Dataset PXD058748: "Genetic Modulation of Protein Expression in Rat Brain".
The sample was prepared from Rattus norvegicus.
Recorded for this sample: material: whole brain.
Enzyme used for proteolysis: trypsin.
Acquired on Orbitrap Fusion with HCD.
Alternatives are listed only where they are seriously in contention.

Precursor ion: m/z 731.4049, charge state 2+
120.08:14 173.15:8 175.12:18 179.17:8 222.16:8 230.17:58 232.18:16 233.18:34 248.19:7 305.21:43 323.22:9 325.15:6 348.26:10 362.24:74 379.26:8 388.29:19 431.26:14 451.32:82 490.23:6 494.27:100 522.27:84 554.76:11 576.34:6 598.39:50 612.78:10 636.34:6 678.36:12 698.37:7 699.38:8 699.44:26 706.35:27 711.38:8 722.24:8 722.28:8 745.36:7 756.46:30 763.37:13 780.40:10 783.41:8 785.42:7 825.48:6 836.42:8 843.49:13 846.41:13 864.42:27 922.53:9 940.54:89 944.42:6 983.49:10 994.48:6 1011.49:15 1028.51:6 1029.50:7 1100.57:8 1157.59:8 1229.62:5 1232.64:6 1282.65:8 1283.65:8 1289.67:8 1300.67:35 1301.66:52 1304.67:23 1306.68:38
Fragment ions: 120.08 imm F | 305.21 tag ion | 362.24 b1 | 451.32 y1 | 490.23 internal PSGTF | 494.27 a2 | 522.27 b2 | 598.39 y2 | 678.36 a4 | 699.44 y3 | 706.35 b4 | 745.36 b5-H2O | 756.46 y4 | 763.37 b5 | 825.48 y5-H2O | 836.42 a6 | 843.49 y5 | 846.41 b6-H2O | 864.42 b6 | 922.53 y6-H2O | 940.54 y6 | 983.49 a7 | 1011.49 b7 | 1100.57 y7
Top candidate: (tmtpro)-GC(cam)PSGTFK(tmtpro)
Est. probability: 0.99
Modified residues: a TMTpro tag on the N-terminus, carbamidomethylation on C2 and a TMTpro tag on K8
Elemental formula: C52[13C]14H106N12[15N]4O18S
Bonds covered: 7 of 7
Measured neutral mass: 1460.795 Da